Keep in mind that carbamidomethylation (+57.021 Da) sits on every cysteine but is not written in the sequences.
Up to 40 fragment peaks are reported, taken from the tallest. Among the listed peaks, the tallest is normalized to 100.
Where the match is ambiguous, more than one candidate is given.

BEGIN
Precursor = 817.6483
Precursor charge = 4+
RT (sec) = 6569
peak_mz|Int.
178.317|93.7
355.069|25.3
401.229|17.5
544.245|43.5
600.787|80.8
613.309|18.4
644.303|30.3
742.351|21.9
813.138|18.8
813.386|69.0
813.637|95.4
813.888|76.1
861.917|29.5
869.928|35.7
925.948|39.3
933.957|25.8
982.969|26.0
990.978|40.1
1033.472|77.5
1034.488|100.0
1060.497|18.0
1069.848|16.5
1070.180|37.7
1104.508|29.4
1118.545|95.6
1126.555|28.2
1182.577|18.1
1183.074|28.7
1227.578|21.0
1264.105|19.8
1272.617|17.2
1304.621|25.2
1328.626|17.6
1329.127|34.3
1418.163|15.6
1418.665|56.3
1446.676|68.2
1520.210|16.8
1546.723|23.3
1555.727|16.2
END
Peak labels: 869.928 y16++ | 933.957 y17++ | 990.978 y18++ | 1034.488 y19++ | 1126.555 y21++ | 861.917 z16++ | 925.948 z17++ | 982.969 z18++ | 1118.545 z21++ | 401.229 c3+ | 613.309 c5+ | 742.351 c6+ | 813.386 precursor-NH3++++ | 813.637 precursor-NH3++++ isotope | 813.888 precursor-NH3++++ 2nd isotope
Sequences that fit:
1. HFVDPEYKALSNQDAELAALDQQHPGFAR - 0.90
Modified residues: none
Chemical formula: C145H215N41O46
Calculated mass: 3266.5745 Da
Share of listed intensity explained: 46%
Backbone bonds with an ion: 8 of 28
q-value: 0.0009
Neutral mass: 3266.564 Da
Residues the ladder does not order: H1-V3, D4-P5, Y7-K8, A9-L10, D14-R29

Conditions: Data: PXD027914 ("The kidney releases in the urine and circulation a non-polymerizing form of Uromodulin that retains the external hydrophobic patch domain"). The sample: organism: Homo sapiens; method: Orbitrap Fusion Lumos, trypsin digest, EThcD. The protein sample was treated with trypsin for digestion. The technique used to fragment the peptides was EThcD.